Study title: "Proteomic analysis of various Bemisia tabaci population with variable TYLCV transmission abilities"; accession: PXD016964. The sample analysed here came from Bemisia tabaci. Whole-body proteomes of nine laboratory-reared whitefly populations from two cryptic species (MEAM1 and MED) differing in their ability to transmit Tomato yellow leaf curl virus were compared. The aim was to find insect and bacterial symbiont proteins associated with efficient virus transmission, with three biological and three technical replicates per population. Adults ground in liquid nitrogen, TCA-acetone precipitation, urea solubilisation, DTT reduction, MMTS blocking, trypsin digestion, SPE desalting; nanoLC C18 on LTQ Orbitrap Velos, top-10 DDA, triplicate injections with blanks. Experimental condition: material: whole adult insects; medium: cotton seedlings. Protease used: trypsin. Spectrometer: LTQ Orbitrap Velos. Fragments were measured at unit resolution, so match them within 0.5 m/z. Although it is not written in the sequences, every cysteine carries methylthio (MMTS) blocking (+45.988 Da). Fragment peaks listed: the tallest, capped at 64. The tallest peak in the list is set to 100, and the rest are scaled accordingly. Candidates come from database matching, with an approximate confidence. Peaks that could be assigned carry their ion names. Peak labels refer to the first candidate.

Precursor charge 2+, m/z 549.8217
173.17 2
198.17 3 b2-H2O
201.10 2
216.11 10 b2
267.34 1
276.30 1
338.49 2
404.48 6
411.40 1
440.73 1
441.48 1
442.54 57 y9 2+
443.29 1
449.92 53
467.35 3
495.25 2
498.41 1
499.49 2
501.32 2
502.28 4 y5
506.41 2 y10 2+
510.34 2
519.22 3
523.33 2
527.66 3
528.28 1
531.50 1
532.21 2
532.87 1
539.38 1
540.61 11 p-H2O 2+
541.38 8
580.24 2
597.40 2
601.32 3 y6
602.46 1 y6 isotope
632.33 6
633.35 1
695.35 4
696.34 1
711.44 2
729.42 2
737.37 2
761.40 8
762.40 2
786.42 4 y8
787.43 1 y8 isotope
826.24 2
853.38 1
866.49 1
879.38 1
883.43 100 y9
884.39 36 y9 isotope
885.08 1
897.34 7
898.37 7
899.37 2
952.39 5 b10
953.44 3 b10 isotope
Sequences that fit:
1) SKPGQVGQAVK - 90%
PTMs: none
Formula: C47H83N15O15
Calculated monoisotopic mass: 1097.6193 Da
Mass error: +8.7 ppm
Intensity explained: 60%
Cleavages seen: 6 of 10
Organism: Bemisia tabaci
Neutral mass: 1097.629 Da
Residues whose order the peaks leave open: G4-Q5, G7-V10